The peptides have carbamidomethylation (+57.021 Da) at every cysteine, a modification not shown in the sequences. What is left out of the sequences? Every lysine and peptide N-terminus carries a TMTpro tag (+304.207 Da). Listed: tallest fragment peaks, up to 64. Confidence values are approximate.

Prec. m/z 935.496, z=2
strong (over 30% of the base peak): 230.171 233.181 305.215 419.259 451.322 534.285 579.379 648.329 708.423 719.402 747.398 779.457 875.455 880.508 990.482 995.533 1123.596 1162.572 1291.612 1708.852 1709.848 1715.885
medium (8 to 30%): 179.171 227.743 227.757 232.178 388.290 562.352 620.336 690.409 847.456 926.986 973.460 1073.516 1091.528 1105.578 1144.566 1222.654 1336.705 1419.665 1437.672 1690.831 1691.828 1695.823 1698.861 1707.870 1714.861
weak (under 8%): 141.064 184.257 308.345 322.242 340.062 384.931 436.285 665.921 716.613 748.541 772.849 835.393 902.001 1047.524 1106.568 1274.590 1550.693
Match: NDNVQDTAEQK
Reliability: almost certain, 99%
Also possible: none close
Mods: only the fixed ones | Formula: C65[13C]14H130N18[15N]4O29 | Calculated monoisotopic mass: 1868.9725 Da | Matched intensity: 72% | Cleavages seen: 10 of 10 | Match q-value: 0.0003 | Organism: Homo sapiens | Measured neutral mass: 1868.977 Da
Peak identities: 305.215 tag ion; 419.259 b1; 451.322 y1; 534.285 b2; 562.352 y2-NH3; 579.379 y2; 620.336 a3; 648.329 b3; 690.409 y3-H2O; 708.423 y3; 719.402 a4; 747.398 b4; 779.457 y4; 847.456 a5; 875.455 b5; 880.508 y5; 926.986 p-NH3²⁺; 973.460 b6-NH3; 990.482 b6; 995.533 y6; 1073.516 b7-H2O; 1091.528 b7; 1105.578 y7-H2O; 1106.568 y7-NH3; 1123.596 y7; 1144.566 b8-H2O; 1162.572 b8; 1222.654 y8; 1274.590 b9-NH3; 1291.612 b9; 1336.705 y9; 1419.665 b10

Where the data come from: Sample from Homo sapiens. Recorded for this sample: material: cells. For digestion, trypsin was used. The data were collected using HCD fragmentation.